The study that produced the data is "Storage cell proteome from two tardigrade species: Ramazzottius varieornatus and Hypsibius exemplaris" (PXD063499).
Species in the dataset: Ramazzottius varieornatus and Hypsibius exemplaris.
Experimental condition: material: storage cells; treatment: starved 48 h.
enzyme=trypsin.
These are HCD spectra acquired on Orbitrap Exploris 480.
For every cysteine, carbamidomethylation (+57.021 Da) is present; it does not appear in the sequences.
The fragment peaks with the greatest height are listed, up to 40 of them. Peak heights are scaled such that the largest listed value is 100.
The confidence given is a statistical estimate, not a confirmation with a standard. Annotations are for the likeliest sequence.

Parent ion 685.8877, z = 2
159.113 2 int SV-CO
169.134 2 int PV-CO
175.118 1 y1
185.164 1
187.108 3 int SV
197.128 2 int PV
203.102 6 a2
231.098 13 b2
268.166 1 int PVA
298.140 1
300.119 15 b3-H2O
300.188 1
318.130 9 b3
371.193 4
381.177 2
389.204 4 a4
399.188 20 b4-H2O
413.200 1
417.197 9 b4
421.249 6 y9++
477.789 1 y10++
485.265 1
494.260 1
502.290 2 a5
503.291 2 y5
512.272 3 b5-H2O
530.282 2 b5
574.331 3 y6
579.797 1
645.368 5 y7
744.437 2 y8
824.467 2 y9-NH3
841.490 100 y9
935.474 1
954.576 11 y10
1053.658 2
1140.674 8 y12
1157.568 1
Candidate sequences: {"TESVIPVAASGALR": "near certain"}
Mods: none
Molecular formula: C59H103N17O20
Theoretical neutral mass: 1369.7565 Da
Precursor mass error: +3.1 ppm
Protein match: Uncharacterized protein (RvY_12743-1, A0A1D1VKJ2)
Position in protein: 48-61
Organism: Ramazzottius varieornatus